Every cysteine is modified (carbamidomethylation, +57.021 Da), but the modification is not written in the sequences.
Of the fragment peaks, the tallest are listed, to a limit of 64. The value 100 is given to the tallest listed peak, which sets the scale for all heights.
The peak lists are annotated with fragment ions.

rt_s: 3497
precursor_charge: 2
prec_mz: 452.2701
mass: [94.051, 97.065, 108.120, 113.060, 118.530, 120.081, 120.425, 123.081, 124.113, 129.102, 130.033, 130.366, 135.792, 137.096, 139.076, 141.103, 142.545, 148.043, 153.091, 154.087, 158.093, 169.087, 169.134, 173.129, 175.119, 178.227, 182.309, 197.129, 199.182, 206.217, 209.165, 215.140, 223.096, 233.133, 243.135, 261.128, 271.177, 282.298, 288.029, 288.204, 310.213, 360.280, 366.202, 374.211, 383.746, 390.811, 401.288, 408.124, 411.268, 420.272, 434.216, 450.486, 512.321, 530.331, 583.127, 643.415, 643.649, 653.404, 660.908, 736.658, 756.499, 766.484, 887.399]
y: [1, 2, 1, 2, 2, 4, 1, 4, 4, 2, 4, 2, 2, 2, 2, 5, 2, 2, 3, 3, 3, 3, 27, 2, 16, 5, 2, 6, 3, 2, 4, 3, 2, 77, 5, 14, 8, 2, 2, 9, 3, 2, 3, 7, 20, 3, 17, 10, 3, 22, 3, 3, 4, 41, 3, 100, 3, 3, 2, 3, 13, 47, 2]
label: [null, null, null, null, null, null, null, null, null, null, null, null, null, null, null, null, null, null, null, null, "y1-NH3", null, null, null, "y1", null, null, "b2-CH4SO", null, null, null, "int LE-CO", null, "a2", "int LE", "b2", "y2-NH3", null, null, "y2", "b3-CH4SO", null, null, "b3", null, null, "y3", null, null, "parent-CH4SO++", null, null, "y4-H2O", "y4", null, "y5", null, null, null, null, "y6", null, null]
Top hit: M[Oxidation]ILEILR
Est. probability: 99%
Mods: oxidation on M1 | Formula: C40H74N10O11S | Calculated mass: 902.5259 Da | Precursor mass error: -0.3 ppm | Share of listed intensity explained: 62% | Cleavages seen: 6 of 6 | Order taken from the database: none

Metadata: Origin (species): Plasmodium berghei ANKA. Proteolytic enzyme: trypsin. Instrument = Orbitrap Fusion Lumos.